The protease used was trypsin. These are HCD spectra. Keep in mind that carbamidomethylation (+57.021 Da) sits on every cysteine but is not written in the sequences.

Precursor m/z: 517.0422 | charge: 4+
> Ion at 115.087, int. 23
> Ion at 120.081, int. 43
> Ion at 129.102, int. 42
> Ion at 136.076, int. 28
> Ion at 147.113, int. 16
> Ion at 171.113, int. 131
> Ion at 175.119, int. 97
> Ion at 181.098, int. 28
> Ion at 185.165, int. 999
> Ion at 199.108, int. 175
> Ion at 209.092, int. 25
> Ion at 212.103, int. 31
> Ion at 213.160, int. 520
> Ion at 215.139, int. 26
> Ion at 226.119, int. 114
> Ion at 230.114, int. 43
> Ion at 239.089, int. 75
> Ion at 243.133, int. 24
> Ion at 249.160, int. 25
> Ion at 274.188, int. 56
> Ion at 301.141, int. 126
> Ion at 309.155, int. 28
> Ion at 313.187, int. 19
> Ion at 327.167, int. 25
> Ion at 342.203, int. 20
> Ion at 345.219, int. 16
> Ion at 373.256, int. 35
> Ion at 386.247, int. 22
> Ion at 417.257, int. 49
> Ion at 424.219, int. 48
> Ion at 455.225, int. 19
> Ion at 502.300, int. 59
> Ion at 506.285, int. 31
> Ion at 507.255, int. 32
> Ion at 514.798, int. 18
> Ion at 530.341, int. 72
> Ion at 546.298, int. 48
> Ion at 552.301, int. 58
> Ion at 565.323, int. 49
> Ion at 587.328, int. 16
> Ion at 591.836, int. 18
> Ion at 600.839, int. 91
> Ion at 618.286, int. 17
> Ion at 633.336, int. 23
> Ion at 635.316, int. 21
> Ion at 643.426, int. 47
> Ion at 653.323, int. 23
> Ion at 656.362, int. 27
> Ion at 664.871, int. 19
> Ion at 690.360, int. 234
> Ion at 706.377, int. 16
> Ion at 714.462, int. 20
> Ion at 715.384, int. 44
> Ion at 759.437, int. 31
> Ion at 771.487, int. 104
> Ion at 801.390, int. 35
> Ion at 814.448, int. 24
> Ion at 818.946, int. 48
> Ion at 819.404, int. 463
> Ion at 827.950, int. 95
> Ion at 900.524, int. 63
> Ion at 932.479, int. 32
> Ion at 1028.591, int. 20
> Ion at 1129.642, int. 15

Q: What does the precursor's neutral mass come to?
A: The neutral mass is 2064.140 Da, from (m/z − 1.00728) × 4.

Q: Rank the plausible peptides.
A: VLPTPQTQATQEGALLNKR
P(correct): 0.99

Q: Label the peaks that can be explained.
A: 185.165 a(2) | 213.160 b(2) | 199.108 internal PT | 171.113 internal PT-CO | 226.119 internal PQ | 771.487 y(7) | 175.119 y(1) | 827.950 y(15) 2+ | 600.839 y(11) 2+ | 530.341 y(4) | 900.524 y(8) | 552.301 y(15) 3+ | 417.257 y(3) | 565.323 y(10) 2+ | 818.946 y(15)-H2O 2+ | 424.219 internal PTPQ | 643.426 y(5) | 230.114 internal QT | 212.103 internal QT-H2O | 506.285 y(9)-NH3 2+ | 181.098 internal PT-H2O | 309.155 internal TPQ-H2O | 656.362 y(12)-NH3 2+ | 327.167 internal TPQ | 653.323 internal PTPQTQ | 386.247 y(7) 2+ | 714.462 y(6) | 1028.591 y(9) | 664.871 y(12) 2+ | 455.225 internal PQTQ | 591.836 y(11)-H2O 2+ | 514.798 y(9) 2+ | 1129.642 y(10)

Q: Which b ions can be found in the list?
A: b2.

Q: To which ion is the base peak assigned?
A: What appears at m/z 185.165 is a(2), namely the first 2 residues (VL), charge 1+, minus CO.

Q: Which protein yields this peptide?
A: Protein 4.2 (EPB42, P16452), residues 227 to 245.